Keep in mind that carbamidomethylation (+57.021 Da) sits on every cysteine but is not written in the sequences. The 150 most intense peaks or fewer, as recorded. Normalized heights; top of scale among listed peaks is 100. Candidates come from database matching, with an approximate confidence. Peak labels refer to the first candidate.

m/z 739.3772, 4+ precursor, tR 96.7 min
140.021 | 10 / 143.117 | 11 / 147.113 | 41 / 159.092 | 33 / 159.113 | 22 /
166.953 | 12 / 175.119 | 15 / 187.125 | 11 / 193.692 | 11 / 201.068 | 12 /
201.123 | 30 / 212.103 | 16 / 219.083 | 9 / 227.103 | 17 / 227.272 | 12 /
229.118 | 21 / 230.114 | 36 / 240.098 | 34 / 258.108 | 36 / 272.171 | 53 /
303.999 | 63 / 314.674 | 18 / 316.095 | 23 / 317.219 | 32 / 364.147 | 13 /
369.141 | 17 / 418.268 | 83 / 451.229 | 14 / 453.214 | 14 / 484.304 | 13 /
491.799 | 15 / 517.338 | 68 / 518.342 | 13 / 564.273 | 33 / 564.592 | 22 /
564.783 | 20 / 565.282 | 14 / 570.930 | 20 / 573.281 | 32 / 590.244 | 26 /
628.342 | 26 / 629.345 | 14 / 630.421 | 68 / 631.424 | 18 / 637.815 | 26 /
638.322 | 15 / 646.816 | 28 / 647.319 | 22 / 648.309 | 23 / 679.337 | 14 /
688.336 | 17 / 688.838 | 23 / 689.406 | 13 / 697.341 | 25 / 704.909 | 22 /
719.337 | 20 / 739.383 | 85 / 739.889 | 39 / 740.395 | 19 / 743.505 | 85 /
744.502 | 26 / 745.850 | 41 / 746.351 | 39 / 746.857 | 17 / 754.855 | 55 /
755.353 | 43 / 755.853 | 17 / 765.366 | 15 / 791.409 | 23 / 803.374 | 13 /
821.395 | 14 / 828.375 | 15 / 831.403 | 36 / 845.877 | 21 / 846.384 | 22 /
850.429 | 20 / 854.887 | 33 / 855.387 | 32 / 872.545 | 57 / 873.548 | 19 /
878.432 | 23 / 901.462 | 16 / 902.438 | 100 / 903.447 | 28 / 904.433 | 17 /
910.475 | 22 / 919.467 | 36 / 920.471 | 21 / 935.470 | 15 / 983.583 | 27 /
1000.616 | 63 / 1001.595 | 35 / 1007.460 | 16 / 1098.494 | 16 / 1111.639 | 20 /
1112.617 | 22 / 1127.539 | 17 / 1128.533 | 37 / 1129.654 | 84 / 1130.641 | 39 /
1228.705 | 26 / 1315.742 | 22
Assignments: 902.438 [b9-NH3], 743.505 [y7], 1129.654 [y10], 418.268 [y4], 630.421 [y6], 517.338 [y5], 1000.616 [y9], 872.545 [y8], 754.855 [b14 2+], 755.353 [b14 2+ M+1], 745.850 [b14-H2O 2+], 147.113 [y1], 746.351 [b14-H2O 2+ M+1], 1128.533 [b11-NH3], 230.114 [b2], 919.467 [b9], 258.108 [int(EQ)], 831.403 [b8-NH3], 240.098 [int(EQ-H2O)], 854.887 [b16-H2O 2+], 564.273 [b11-H2O 2+], 573.281 [b11 2+], 855.387 [b16-H2O 2+ M+1], 317.219 [y3], 201.123 [y4-NH3 2+], 903.447 [b9-NH3 M+1], 646.816 [b12 2+], 983.583 [y9-NH3], 1228.705 [y11], 590.244 [int(PEFTD)], 744.502 [y7 M+1], 637.815 [b12-H2O 2+], 697.341 [b13 2+], 688.838 [b13-NH3 2+], 159.113 [y3 2+], 647.319 [b12 2+ M+1], 1112.617 [y10-NH3], 1315.742 [y12], 920.471 [b9 M+1], 229.118 [int(VE)], 1111.639 [y10-H2O], 873.548 [y8 M+1], 631.424 [y6 M+1], 746.857 [b14-H2O 2+ M+2], 904.433 [b17-H2O 2+], 1127.539 [b11-H2O], 755.853 [b14 2+ M+2], 688.336 [b13-H2O 2+], 227.103 [int(PE)], 901.462 [b9-H2O], 212.103 [b2-H2O], 638.322 [b12-H2O 2+ M+1], 491.799 [y9-H2O 2+], 451.229 [b9-H2O 2+], 518.342 [y5 M+1]
What it could be:
1) QTAPIHAEAPEFTDMSVEQEILVTGIK - very high
Theoretical neutral mass: 2953.4743 Da
Mass error: +1.8 ppm
Bond coverage: 17 of 26
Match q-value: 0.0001
From protein: ATP synthase subunit beta (atp5f1b, A8WGC6)
Observed mass: 2953.480 Da

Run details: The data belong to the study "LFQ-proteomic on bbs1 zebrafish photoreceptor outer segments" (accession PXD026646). The material is from Danio rerio. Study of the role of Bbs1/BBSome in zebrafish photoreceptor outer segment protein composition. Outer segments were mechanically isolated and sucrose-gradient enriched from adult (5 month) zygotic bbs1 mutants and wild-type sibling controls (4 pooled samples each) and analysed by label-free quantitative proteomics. Protease for the digest: trypsin. Spectra from Q Exactive HF, fragmentation method HCD.